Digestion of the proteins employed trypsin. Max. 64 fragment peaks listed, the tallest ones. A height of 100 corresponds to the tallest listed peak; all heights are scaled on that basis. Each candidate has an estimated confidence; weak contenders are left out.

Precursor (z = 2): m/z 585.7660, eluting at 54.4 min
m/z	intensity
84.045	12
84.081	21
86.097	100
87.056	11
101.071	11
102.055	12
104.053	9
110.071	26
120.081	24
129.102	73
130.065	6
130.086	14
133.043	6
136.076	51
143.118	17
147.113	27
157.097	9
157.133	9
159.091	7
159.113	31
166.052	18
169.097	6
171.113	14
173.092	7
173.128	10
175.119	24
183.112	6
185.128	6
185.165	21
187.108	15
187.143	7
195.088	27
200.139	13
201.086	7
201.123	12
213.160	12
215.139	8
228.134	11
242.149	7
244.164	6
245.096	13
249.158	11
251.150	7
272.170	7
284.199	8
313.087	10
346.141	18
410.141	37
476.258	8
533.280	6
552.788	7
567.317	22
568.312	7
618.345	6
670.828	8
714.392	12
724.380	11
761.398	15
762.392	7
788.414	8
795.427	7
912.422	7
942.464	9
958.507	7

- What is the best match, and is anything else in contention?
  1) GHPALGLDPM[Oxidation]M[Oxidation] (0.99)

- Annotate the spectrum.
  86.10 [imm(L/I)], 102.06 [y1-CH4SO], 104.05 [imm(M)], 110.07 [imm(H)], 166.05 [y1], 195.09 [b2], 242.15 [ALG internal], 313.09 [y2], 346.14 [y3-CH4SO], 410.14 [y3], 476.26 [b5], 533.28 [b6], 761.40 [b8]

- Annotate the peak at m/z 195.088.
  Peak m/z 195.088 -> b2: the first 2 residues (GH), charge 1+.

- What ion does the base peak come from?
  m/z 86.097 is assigned as imm(L/I), that is, the immonium ion of leucine or isoleucine.

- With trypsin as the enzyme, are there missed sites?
  None.